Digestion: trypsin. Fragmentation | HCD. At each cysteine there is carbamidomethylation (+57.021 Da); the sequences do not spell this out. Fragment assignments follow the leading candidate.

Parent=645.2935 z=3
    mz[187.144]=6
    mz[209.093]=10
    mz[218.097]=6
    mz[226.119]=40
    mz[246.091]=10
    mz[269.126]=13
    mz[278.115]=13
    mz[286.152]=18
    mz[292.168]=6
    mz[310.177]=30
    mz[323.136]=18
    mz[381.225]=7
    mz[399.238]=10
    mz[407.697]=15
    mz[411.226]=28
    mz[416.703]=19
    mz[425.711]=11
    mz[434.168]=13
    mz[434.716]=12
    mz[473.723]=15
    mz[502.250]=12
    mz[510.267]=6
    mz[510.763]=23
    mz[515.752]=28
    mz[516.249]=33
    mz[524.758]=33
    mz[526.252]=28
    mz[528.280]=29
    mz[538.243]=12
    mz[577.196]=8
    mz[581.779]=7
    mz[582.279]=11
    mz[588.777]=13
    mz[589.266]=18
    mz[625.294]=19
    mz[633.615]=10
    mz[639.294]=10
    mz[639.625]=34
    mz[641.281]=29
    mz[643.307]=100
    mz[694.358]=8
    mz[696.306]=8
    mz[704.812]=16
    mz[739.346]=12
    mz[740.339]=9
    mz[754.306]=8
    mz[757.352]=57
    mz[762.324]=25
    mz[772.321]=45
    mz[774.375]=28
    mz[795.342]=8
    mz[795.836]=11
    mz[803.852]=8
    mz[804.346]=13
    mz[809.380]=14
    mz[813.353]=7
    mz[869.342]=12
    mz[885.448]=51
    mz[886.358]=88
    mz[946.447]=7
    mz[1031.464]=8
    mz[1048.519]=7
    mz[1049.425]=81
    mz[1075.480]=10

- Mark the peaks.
  y2 (310.177), y3 (411.226), y4 (526.252), y5 (641.281), y6 (772.321), y7 (886.358), y8 (1049.425), y9^2 (589.266), b2 (286.152), b3 (399.238), b4 (528.280), b5 (643.307), b6 (757.352), b7 (885.448), b8 (1048.519), b8^2 (524.758), b9^2 (581.779), b11^2 (704.812), b12^2 (762.324), y2-H2O (292.168), y6-H2O (754.306), y7-NH3 (869.342), b2-NH3 (269.126), b3-H2O (381.225), b4-H2O (510.267), b5-H2O (625.294), b6-H2O (739.346), b7-NH3^2 (434.716), b8-H2O^2 (515.752), b8-NH3^2 (516.249), b11-NH3^2 (696.306), b13-H2O^2 (803.852), b13-NH3^2 (804.346), prec-H2O^3 (639.294), prec-NH3^3 (639.625), internal-NM-CO (218.097), internal-NM (246.091), internal-YN (278.115)

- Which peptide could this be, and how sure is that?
  ERIEDNKYNMDDTYK, probability 0.99
Probable co-eluting peptide: ITEHDINEYR/2 at m/z 645.31, with y5 (694.358), y6 (809.380), y7 (946.447), y8 (1075.480)